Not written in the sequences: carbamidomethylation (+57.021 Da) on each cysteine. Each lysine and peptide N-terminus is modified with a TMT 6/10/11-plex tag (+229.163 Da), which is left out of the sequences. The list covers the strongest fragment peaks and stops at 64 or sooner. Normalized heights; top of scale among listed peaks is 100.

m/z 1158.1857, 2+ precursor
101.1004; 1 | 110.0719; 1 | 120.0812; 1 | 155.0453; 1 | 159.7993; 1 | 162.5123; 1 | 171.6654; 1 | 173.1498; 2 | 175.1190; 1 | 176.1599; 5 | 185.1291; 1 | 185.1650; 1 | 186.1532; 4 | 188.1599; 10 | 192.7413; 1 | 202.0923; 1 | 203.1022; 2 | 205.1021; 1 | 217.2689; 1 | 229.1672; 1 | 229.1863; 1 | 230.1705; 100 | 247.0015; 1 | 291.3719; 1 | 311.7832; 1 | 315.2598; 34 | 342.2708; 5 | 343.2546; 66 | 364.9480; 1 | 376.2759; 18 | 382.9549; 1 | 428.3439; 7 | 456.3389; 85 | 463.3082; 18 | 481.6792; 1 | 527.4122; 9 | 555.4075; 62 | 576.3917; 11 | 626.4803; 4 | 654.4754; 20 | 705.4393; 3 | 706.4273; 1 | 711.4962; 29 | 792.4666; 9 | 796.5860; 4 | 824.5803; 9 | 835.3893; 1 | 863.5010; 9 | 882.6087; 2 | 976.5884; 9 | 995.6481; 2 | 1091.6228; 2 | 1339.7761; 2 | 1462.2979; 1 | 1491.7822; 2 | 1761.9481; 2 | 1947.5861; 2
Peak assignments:
376.2759	y1+
463.3082	y2+
576.3917	y3+
705.4393	y4+
792.4666	y5+
863.5010	y6+
976.5884	y7+
1091.6228	y8+
1491.7822	y13+
343.2546	b1+
456.3389	b2+
555.4075	b3+
654.4754	b4+
711.4962	b5+
824.5803	b6+
995.6481	b8+
1339.7761	b12+
315.2598	a1+
428.3439	a2+
527.4122	a3+
626.4803	a4+
796.5860	a6+
185.1291	internal IA
230.1705	whole tag
Best hit: ILVVGIGNSAADIASELSK
ID confidence: secure, 99%
PTMs: only the fixed ones
Formula: C97[13C]8H181N23[15N]2O32
Calculated mass: 2314.3514 Da
Mass error: +2.4 ppm
Matched intensity: 89%
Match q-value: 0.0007
Protein match: Dimethylaniline monooxygenase [N-oxide-forming] 2 (Fmo2, Q8K2I3)
Order taken from the database: G7-N8, S9-A11

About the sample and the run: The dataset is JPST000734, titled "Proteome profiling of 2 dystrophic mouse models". Source species: Mus musculus. The sample: strain: C57BL/6 background; material: tibialis anterior muscle; health: mixed: healthy and Duchenne muscular dystrophy models; time: 80 weeks of age; multiplexed genotypes: wild type, mdx, mdx52 (3 mice each); fraction: IEF fraction 43. Proteins were proteolysed with trypsin. Acquisition: HCD on Q Exactive.